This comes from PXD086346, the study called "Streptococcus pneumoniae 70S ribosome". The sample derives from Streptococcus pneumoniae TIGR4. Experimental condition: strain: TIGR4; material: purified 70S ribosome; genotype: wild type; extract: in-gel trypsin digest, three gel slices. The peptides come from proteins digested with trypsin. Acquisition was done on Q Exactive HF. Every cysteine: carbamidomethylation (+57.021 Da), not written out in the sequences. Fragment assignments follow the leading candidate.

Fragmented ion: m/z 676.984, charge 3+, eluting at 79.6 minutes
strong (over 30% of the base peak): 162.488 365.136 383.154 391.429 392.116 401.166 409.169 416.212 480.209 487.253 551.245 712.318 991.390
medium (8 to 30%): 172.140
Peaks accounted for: 409.169 [y3], 480.209 [y4], 551.245 [y5], 416.212 [y4-CH4SO], 487.253 [y5-CH4SO], 401.166 [b4-H2O]
Likeliest peptide: ESTTIESLIDEM(ox)LAAM(ox)DK - toss-up
Measured neutral mass: 2027.930 Da